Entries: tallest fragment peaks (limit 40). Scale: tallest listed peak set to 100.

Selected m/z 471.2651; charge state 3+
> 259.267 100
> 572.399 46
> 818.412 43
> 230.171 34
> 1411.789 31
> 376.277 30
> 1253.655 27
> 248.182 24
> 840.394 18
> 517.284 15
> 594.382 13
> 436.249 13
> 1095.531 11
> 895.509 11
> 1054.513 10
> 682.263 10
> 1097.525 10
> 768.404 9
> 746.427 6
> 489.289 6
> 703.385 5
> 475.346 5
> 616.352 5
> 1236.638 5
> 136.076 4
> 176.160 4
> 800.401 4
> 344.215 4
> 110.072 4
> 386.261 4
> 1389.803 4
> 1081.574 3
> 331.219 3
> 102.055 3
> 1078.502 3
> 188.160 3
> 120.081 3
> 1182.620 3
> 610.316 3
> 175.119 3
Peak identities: 376.277 [y1], 475.346 [y2], 572.399 [y3], 895.509 [y6], 1081.574 [y8], 331.219 [b1], 517.284 [b3], 616.352 [b4], 703.385 [b5], 840.394 [b6], 489.289 [a3], 1411.789 [precursor], 102.055 [imm E], 230.171 [intact tag]
Interpretation: [+229.1629]-TGEVSDPVK[+229.1629], carrying a sodium ion in place of a proton (+21.982 Da) at an undetermined site (very likely)
Protein: Foldase protein PrsA (prsA, P24327)
Location: 204-212
Taxon: Bacillus subtilis
Observed mass: 1410.773 Da

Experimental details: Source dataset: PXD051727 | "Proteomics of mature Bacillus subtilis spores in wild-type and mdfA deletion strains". Sample origin: Bacillus subtilis PY79. Conditions of this sample: strain: PY79; material: mature spores; extract: high pH reversed-phase peptide fraction; fraction: 1. Protein cleavage by trypsin. Measurements were performed with Orbitrap Fusion as the instrument.